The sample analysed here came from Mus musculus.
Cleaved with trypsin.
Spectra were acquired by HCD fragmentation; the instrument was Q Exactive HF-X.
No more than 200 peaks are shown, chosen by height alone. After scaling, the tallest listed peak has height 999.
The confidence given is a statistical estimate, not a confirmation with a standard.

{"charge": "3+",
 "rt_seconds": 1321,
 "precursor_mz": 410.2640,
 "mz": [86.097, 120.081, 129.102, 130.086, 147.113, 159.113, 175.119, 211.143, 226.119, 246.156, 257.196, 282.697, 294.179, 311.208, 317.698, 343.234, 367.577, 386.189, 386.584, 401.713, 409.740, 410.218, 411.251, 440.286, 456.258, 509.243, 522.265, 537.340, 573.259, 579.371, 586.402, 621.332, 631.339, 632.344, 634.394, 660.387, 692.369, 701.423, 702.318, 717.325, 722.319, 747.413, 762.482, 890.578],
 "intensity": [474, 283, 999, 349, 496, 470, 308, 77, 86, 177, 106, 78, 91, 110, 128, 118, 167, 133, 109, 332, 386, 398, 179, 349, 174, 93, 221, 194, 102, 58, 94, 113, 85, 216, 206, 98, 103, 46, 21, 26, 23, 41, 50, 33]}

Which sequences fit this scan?
AGPIKKPPPPVK, probability 99%

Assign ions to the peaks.
147.113 is y1; 343.234 is y3; 440.286 is y4; 537.340 is y5; 634.394 is y6; 317.698 is y6 2+; 762.482 is y7; 890.578 is y8; 367.577 is y10 3+; 579.371 is y11 2+; 386.584 is y11 3+; 226.119 is b3; 129.102 is y1-H2O; 130.086 is y1-NH3; 294.179 is internal PPV; 86.097 is L/I immonium